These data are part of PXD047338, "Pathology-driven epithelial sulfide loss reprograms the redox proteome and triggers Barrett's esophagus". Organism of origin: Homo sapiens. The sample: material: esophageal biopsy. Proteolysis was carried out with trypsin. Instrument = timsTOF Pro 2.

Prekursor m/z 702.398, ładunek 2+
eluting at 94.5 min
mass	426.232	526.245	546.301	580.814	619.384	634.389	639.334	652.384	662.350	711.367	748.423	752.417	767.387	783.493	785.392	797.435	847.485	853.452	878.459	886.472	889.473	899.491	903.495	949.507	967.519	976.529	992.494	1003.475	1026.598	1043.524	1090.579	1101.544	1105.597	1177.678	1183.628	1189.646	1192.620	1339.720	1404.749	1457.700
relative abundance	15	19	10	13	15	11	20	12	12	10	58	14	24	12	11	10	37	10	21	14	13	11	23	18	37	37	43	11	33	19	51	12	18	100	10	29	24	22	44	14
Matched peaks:
mz,ion
748.423,y6
1090.579,y9
847.485,y7
976.529,y8
1189.646,y10
767.387,b7-H2O
639.334,b6-NH3
619.384,y5
783.493,y7-CH4SO
785.392,b7
First choice: ITVNEVELLVM(ox)K
How sure: 99%
Molecular formula: C62H110N14O20S
Share of listed intensity explained: 32%
Source protein: 26S proteasome non-ATPase regulatory subunit 13 (PSMD13, Q9UNM6)
Order not fixed by the main ion series: I1-T2, L8-K12